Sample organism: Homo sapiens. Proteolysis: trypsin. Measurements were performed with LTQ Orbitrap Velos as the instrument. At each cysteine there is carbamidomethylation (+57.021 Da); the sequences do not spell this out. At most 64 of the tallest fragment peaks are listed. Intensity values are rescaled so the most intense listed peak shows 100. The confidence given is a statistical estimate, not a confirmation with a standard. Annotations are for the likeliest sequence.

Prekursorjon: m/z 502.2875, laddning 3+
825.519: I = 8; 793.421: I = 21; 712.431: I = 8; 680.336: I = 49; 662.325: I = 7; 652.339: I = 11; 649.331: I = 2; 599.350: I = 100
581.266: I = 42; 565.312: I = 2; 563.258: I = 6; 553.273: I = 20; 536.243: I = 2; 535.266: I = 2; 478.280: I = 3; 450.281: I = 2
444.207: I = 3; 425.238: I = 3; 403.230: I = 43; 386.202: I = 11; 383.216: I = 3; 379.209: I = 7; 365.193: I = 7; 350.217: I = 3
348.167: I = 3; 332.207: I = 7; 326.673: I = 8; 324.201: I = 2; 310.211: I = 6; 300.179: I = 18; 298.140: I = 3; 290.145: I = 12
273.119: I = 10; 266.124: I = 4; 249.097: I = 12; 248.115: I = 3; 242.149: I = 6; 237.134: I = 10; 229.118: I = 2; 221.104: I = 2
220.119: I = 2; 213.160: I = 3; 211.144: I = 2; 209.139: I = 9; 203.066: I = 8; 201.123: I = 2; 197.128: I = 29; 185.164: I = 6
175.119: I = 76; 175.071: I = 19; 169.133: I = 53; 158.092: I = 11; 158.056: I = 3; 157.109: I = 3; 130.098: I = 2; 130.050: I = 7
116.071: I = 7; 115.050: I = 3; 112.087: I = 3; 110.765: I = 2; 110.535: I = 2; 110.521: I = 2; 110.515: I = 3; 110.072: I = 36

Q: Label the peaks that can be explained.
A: 110.072 is immonium H; 112.087 is immonium R-NH3; 157.109 is y1-H2O; 158.092 is y1-NH3; 169.133 is int(PV-CO); 175.071 is a2; 175.119 is y1; 185.164 is int(VL-CO); 197.128 is int(PV); 201.123 is int(SL); 203.066 is b2; 209.139 is int(HV-CO); 211.144 is int(LP); 213.160 is int(VL); 229.118 is int(LD); 237.134 is int(HV); 242.149 is int(LQ); 266.124 is int(QH); 273.119 is y2-NH3; 290.145 is y2; 298.140 is b3-H2O; 300.179 is y5++; 310.211 is int(LPV); 350.217 is int(HVL); 365.193 is int(QHV); 379.209 is int(LQH); 386.202 is y3-NH3; 403.230 is y3; 425.238 is int(PVLD); 444.207 is b4; 478.280 is int(LQHV); 553.273 is a5; 563.258 is b5-H2O; 581.266 is b5; 599.350 is y5; 652.339 is a6; 662.325 is b6-H2O; 680.336 is b6; 712.431 is y6; 793.421 is b7; 825.519 is y7

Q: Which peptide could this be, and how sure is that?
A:
#1 DSLQHVLLPVLDR, 99%

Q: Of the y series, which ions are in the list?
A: y1, y2, y3, y5, y6 and y7.

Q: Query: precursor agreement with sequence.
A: The error is -0.2 ppm, given a calculated m/z of 502.2876.